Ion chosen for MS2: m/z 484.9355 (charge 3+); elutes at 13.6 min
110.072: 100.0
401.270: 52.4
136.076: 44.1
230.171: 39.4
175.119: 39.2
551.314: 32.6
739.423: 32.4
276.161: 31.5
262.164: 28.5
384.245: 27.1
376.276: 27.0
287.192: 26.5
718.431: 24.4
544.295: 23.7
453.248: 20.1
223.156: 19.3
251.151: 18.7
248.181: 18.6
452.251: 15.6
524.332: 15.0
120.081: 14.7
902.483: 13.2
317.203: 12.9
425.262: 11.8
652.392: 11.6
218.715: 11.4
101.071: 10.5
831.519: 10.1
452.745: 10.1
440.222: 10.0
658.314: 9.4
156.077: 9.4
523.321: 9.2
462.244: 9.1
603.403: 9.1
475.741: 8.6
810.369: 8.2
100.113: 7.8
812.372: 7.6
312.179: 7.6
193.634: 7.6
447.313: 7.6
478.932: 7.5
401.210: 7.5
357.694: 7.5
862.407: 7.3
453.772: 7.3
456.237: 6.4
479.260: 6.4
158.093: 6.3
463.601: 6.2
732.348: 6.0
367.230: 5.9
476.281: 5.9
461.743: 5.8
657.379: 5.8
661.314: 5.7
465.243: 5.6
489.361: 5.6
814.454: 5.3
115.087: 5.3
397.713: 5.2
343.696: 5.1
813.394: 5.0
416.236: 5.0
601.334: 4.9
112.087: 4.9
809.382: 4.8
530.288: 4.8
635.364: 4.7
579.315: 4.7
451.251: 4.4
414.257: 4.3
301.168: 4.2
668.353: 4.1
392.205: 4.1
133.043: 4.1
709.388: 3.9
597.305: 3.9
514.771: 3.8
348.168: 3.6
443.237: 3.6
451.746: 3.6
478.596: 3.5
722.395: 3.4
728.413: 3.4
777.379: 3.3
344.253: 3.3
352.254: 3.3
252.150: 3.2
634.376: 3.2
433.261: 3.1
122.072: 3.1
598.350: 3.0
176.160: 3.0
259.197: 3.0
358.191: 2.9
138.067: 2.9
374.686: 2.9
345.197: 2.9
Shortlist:
1. [TMT6plex]-SPHYSQVIHR (very strong)
Modifications: a TMT 6/10/11-plex tag on the N-terminus
Mass error: +0.7 ppm
Protein: Methanethiol oxidase (Selenbp1, Q8VIF7)
Location: 53-62
Peak annotations: 101.071 [Imm-Q]; 110.072 [Imm-H]; 112.087 [Imm-R-NH3]; 136.076 [Imm-Y]; 158.093 [y1-NH3]; 175.119 [y1]; 230.171 [intact tag]; 276.161 [b3²⁺]; 312.179 [y2]; 317.203 [b1]; 357.694 [b4²⁺]; 392.205 [b5-H2O²⁺]; 401.210 [b5²⁺]; 414.257 [b2]; 425.262 [y3]; 443.237 [y7-NH3²⁺]; 451.746 [y7²⁺]; 456.237 [b6-H2O²⁺]; 465.243 [b6²⁺]; 478.932 [precursor-H2O³⁺]; 479.260 [precursor-NH3³⁺]; 514.771 [b7²⁺]; 523.321 [a3]; 524.332 [y4]; 551.314 [b3]; 635.364 [y5-NH3]; 652.392 [y5]; 722.395 [y6-NH3]; 739.423 [y6]; 902.483 [y7]

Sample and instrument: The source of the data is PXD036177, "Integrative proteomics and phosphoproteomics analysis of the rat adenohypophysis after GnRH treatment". Sample organism: Rattus norvegicus. Sample conditions: material: adenohypophysis; multiplexed conditions: negative control and GnRH (gonadorelin) treated. Proteins were proteolysed with trypsin. Acquired on Q Exactive HF with HCD.